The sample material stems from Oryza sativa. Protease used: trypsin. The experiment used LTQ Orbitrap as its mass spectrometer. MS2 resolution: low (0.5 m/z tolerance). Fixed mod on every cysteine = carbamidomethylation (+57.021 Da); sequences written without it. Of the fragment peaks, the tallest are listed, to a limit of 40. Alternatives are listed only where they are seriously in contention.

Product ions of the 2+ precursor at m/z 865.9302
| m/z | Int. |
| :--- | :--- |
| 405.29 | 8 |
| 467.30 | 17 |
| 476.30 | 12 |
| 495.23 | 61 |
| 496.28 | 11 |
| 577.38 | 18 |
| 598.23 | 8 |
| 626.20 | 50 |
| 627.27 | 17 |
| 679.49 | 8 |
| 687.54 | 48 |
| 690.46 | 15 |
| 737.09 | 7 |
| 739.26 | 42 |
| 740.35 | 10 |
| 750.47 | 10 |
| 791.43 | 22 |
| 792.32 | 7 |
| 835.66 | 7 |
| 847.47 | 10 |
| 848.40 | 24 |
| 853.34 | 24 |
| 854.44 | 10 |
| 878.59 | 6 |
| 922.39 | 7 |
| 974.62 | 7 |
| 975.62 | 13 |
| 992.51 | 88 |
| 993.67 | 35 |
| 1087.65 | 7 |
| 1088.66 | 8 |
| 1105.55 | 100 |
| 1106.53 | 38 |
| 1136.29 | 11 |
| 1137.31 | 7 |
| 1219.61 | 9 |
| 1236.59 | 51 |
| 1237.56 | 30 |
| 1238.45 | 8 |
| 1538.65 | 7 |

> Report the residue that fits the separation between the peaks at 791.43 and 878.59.
The separation is 87.16, consistent with serine (S) at residue mass 87.03.

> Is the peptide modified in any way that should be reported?
Affirmative: cyclisation to pyroglutamate on the N-terminus.

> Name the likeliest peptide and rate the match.
  [Gln->pyro-Glu]-QFVHMLNSTLTATER: 99%

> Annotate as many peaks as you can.
y3 405.29 | a4 467.30 | y4 476.30 | b4 495.23 | b4 13C 496.28 | y5 577.38 | a5 598.23 | b5 626.20 | b5 13C 627.27 | y12 2+ 687.54 | y6 690.46 | y13 2+ 737.09 | b6 739.26 | b6 13C 740.35 | y7 791.43 | y7 13C 792.32 | b7 853.34 | b7 13C 854.44 | y8 878.59 | b8-H2O 922.39 | y9-H2O 974.62 | y9-NH3 975.62 | y9 992.51 | y9 13C 993.67 | y10-H2O 1087.65 | y10-NH3 1088.66 | y10 1105.55 | y10 13C 1106.53 | y11-NH3 1219.61 | y11 1236.59 | y11 13C 1237.56 | b14-H2O 1538.65

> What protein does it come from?
serine--tRNA ligase (OsJ_02228, B9EXJ7), residues 374 to 388 (not unique: other genes encoding it, 2).

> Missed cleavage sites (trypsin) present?
Missed sites: 0.

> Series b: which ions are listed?
b4, b5, b6 and b7.